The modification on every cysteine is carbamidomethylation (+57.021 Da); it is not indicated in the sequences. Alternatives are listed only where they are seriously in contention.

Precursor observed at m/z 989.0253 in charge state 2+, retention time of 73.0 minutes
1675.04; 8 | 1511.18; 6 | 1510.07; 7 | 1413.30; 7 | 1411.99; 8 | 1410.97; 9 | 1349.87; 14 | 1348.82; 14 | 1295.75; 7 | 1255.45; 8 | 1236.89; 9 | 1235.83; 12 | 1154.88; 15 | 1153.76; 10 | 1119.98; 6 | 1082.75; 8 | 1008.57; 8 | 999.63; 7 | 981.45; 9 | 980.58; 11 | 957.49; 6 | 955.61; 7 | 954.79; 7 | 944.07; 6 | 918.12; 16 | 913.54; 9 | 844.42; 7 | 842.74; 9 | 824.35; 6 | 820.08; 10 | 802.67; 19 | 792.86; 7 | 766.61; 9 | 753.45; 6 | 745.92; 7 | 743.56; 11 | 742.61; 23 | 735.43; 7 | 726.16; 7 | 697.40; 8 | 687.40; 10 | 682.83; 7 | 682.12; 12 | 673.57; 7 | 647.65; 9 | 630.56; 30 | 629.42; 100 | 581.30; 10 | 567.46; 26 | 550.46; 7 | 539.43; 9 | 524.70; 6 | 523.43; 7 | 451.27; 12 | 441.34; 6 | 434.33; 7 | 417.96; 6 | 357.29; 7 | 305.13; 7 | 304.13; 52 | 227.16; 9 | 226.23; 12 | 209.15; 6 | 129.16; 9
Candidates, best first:
1. (pyro)-QNNKVDAAAQIVIPIDER, probability 99%
Mods: cyclisation to pyroglutamate on the N-terminus | Formula: C85H141N25O29 | Calculated monoisotopic mass: 1976.0327 Da | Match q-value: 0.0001 | Protein's organism: Methylorubrum extorquens | Measured neutral mass: 1976.036 Da | Order taken from the database: Q1-N2, N3-K4, I11-V12, P14-D16, E17-R18
Peaks accounted for: 209.15 (b2-NH3); 226.23 (b2); 304.13 (y2); 451.27 (b4-NH3); 539.43 (a5); 550.46 (b5-NH3); 567.46 (b5); 629.42 (y5); 630.56 (y5 13C); 682.12 (b6); 735.43 (b7-H2O); 742.61 (y6); 743.56 (y6 13C); 753.45 (b7); 824.35 (b8); 954.79 (y8); 1082.75 (y9); 1153.76 (y10); 1235.83 (b12); 1236.89 (b12 13C); 1295.75 (y12); 1348.82 (b13); 1349.87 (b13 13C); 1410.97 (y13); 1411.99 (y13 13C); 1510.07 (y14); 1511.18 (y14 13C)

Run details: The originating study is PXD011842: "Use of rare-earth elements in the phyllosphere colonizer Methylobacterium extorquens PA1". Sample origin: Methylorubrum extorquens PA1. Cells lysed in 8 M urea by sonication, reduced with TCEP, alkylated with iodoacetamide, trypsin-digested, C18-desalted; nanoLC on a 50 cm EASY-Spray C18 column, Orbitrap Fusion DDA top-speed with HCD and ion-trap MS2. Experimental condition: strain: PA1; material: bacterial cells. Digested with trypsin. Fragmentation by HCD; spectra measured on Orbitrap Fusion. The fragment scans are low resolution (about ±0.5 m/z).